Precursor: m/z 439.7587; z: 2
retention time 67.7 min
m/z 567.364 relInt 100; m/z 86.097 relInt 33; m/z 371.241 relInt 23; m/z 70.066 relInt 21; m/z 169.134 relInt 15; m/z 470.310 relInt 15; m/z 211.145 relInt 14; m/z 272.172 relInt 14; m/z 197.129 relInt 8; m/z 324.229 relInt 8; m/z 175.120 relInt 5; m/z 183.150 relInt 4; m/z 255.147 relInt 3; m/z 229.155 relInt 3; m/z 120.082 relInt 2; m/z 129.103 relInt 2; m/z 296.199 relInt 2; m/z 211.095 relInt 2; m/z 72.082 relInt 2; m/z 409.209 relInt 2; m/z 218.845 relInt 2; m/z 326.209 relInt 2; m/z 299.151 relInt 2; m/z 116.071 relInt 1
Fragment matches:
175.120 → y1 +R
272.172 → y2 +P
371.241 → y3 +V
470.310 → y4 +V
567.364 → y5 +P
409.209 → b4
255.147 → y2-NH3
169.134 → PV-CO internal
183.150 → IP-CO internal
197.129 → PV internal
211.145 → IP internal
296.199 → PVV internal
70.066 → immonium P
72.082 → immonium V
86.097 → immonium L/I
Ranked matches:
1. [Gln->pyro-Glu]-QSIPVVPR [99%]
Monoisotopic mass: 877.5022 Da | Mass error: +0.8 ppm | Backbone bonds with an ion: 5 of 7 | Source protein: Adhesion G-protein coupled receptor G2 (ADGRG2, Q8IZP9) | Organism: Homo sapiens | Order taken from the database: Q1-I3

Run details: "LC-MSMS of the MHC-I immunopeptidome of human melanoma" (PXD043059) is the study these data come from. The sample was taken from Homo sapiens. Experimental condition: extract: MHC class I immunoprecipitated peptides. These peptides were analyzed without prior protease digestion. Instrument of acquisition: orbitrap.